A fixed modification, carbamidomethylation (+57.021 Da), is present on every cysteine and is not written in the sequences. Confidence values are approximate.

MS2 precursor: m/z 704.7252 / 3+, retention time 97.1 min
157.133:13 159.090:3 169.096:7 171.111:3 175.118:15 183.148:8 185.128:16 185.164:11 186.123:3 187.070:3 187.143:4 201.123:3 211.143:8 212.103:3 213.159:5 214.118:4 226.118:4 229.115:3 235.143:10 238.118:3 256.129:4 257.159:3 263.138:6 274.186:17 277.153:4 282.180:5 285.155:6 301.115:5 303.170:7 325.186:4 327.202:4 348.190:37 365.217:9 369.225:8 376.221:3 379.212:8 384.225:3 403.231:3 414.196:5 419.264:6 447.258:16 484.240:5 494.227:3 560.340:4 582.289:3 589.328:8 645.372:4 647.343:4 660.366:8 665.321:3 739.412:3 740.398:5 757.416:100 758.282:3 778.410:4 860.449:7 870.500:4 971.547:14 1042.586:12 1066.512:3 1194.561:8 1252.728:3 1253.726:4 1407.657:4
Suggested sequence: ALYVIGENPLATLPASVEVR
Assignment confidence: secure, 99%
Elemental formula: C96H158N24O29; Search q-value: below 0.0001; From protein: Putative NADH-quinone oxidoreductase, subunit G (NITMOv2_0163, A0A0K2G6N0); Residues: 629-648; Organism: Nitrospira moscoviensis; Neutral mass: 2111.154 Da
Fragment ions:
157.133 13 a2
159.090 3 unknown
169.096 7 int PA
171.111 3 int IG
175.118 15 y1
183.148 8 int PL-28
185.128 16 b2
185.164 11 int VI-28
186.123 3 unknown
187.070 3 int GE
187.143 4 unknown
201.123 3 int VE-28
211.143 8 int PL
212.103 3 int NP
213.159 5 int VI
214.118 4 unknown
226.118 4 unknown
229.115 3 int VE
235.143 10 int YV-28
238.118 3 int PAS-18
256.129 4 int PAS
257.159 3 y2-17
263.138 6 int YV
274.186 17 y2
277.153 4 int LY
282.180 5 int PLA
285.155 6 unknown
301.115 5 int GEN
303.170 7 unknown
325.186 4 int NPL
327.202 4 unknown
348.190 37 b3
365.217 9 unknown
369.225 8 unknown
376.221 3 int LYV
379.212 8 y7^2
384.225 3 unknown
403.231 3 y3
414.196 5 int IGEN
419.264 6 a4
447.258 16 b4
484.240 5 int PASVE
494.227 3 unknown
560.340 4 b5
582.289 3 unknown
589.328 8 y5
645.372 4 unknown
647.343 4 unknown
660.366 8 y6
665.321 3 unknown
739.412 3 y7-18
740.398 5 unknown
757.416 100 y7
758.282 3 unknown
778.410 4 unknown
860.449 7 b8
870.500 4 y8
971.547 14 y9
1042.586 12 y10
1066.512 3 unknown
1194.561 8 unknown
1252.728 3 y12
1253.726 4 y12 13C
1407.657 4 unknown

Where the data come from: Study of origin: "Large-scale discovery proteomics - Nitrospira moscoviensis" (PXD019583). Sample organism: Nitrospira moscoviensis. Experimental condition: run type: fraction series; strain: M-1; genome: NZ_CP011801.1; material: cells; medium: NOB mineral salts medium with nitrite; setting: membrane bioreactor, steady state; extract: soluble protein fraction, high pH reversed-phase fractionated; fraction: high pH fraction 6. Protein digestion was performed with trypsin. Spectrometer: Q Exactive.